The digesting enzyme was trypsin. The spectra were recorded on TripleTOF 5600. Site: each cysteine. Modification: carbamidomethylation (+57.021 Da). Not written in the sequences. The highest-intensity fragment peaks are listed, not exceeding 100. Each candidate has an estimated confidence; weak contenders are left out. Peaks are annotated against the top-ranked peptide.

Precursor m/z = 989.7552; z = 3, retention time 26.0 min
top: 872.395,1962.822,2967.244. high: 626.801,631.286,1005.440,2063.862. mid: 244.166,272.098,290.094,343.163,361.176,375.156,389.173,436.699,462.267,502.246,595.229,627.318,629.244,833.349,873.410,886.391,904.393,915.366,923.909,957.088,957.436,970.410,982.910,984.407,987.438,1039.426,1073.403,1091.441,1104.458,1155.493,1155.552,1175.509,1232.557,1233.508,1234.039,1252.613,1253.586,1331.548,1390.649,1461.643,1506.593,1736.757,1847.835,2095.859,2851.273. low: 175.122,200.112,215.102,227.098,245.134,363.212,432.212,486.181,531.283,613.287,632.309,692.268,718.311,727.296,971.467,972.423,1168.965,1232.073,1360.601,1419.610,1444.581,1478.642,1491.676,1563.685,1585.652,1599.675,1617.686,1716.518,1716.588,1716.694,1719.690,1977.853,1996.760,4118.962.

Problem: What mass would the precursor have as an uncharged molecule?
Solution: The expression (m/z − 1.00728) × 3 evaluates to 2966.244 Da.

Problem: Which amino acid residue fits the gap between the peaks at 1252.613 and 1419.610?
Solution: Observed difference: 166.997. Matching residue: serine (S) with phosphorylation. Residue mass: 166.998.

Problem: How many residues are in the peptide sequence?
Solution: A total of 28 residues.

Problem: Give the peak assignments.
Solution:
int(DV): 215.10
y2: 244.17
b3: 290.09
b4: 389.17
y8++: 436.70
b5: 502.25
y5: 531.28
b6-H2O: 613.29
y12++: 626.80
int(PEDESA): 629.24
b6: 631.29
b7: 718.31
b8: 833.35
y8: 872.40
b9-H2O: 886.39
b9: 904.39
prec-H3PO4+++: 957.09
y9: 971.47
b10-H2O: 987.44
b10: 1005.44
y11: 1155.55
y22++: 1168.97
y23++: 1233.51
y12: 1252.61
b13: 1360.60
y13: 1419.61
b14: 1461.64
b16-H3PO4: 1617.69
y16-NH3: 1719.69
y16: 1736.76
y18: 1962.82
b19: 1996.76
y19: 2063.86
b20: 2095.86
prec: 2967.24

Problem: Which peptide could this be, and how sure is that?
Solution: SSDVLESDATPEETSS[Phospho]PPSVPEDESAPK (high, 90%); else SSDVLESDATPEETS[Phospho]SPPSVPEDESAPK (very low, 5%)

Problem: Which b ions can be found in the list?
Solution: b3, b4, b5, b6, b7, b8, b9, b10, b13, b14, b19 and b20.